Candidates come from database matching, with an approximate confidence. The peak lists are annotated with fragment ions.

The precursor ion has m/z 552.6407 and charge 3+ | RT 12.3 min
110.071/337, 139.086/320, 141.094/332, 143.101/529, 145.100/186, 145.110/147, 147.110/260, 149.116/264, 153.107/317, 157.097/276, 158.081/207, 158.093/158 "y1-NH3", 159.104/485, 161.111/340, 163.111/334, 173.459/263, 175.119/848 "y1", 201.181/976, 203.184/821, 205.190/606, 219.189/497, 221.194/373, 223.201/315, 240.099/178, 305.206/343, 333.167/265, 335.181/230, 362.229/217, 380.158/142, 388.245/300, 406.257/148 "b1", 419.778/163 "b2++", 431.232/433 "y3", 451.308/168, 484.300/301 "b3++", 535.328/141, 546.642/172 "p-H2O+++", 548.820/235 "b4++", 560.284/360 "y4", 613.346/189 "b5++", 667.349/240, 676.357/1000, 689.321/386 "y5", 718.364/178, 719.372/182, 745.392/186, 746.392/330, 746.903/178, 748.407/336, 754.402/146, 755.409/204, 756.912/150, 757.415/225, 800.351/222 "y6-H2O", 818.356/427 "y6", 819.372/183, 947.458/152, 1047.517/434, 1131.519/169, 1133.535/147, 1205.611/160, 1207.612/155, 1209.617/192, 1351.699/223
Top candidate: [+304.2054]-TK[+304.2054]EEEQQR
Reliability: 0.99
Close rivals: -
Formula: C55[13C]14H118N20[15N]2O24
Precursor error: -5.9 ppm
Bond coverage: 6 of 7
Observed mass: 1654.900 Da
Residues the ladder does not order: none

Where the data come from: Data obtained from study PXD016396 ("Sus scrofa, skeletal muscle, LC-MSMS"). Material from Sus scrofa domesticus was analysed. Weaned piglets were fed a control diet (1.31% lysine), a lysine-deficient diet (0.83%), or a lysine-deficient diet followed by rescue with the control level, to test whether satellite cells and the mTORC1 pathway mediate lysine-driven muscle growth. Longissimus dorsi muscle from day 28 was analysed by 8-plex iTRAQ proteomics, with the three diet groups multiplexed in each run. Conditions of this sample: run type: fraction series; strain: Duroc x Landrace x Large White crossbred; material: longissimus dorsi skeletal muscle; multiplexed diets: control (1.31% lysine), lysine deficiency (0.83% lysine), lysine rescue, pooled reference; fraction: 10. Proteins were cut into peptides with trypsin. Recorded with HCD fragmentation (instrument: Orbitrap Fusion).